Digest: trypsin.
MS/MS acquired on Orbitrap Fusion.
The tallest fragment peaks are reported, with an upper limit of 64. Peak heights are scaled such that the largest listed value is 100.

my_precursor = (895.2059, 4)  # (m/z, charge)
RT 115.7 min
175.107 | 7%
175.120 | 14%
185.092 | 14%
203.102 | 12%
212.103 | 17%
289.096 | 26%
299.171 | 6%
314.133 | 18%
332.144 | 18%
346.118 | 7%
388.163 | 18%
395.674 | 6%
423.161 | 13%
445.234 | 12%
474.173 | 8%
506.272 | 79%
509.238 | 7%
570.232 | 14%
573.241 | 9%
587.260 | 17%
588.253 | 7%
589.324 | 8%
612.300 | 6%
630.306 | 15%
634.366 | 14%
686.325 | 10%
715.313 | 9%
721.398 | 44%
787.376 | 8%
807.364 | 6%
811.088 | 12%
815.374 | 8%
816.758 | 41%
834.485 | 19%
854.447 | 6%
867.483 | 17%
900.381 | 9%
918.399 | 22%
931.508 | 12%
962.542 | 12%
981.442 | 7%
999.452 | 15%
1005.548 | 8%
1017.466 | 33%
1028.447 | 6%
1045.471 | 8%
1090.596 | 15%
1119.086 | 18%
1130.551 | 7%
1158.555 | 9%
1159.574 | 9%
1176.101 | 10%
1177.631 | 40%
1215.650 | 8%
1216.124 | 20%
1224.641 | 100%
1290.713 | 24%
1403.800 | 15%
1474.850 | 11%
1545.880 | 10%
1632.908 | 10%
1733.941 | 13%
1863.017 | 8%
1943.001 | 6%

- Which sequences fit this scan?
  #1 TTELGQC[Carbamidomethyl]QVIPNGGNFQTSAALLSQQISKPSFR, probability 99%

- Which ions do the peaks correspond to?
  {"175.107": "a2", "175.120": "y1", "185.092": "b2-H2O", "203.102": "b2", "212.103": "internal-PN", "289.096": "internal-QC[Carbamidomethyl]", "299.171": "internal-LGQ", "314.133": "b3-H2O", "332.144": "b3", "346.118": "internal-GQC[Carbamidomethyl]", "388.163": "internal-C[Carbamidomethyl]QV", "445.234": "b4", "474.173": "internal-GQC[Carbamidomethyl]Q", "506.272": "y4", "587.260": "internal-PNGGNF", "589.324": "y10²⁺", "612.300": "b6-H2O", "630.306": "b6", "634.366": "y5", "721.398": "y6", "816.758": "y23³⁺", "834.485": "y7", "854.447": "y24³⁺", "867.483": "y16²⁺", "900.381": "b8-H2O", "918.399": "b8", "931.508": "y17²⁺", "962.542": "y8", "999.452": "b9-H2O", "1017.466": "b9", "1090.596": "y9", "1119.086": "y21²⁺", "1130.551": "b10", "1159.574": "y32³⁺", "1176.101": "y22²⁺", "1177.631": "y10", "1216.124": "y23-NH3²⁺", "1224.641": "y23²⁺", "1290.713": "y11", "1403.800": "y12", "1474.850": "y13", "1545.880": "y14", "1632.908": "y15", "1733.941": "y16"}

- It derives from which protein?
  Lipoprotein (SPO0346a, V5UYD5, Ruegeria pomeroyi), residues 99 to 131.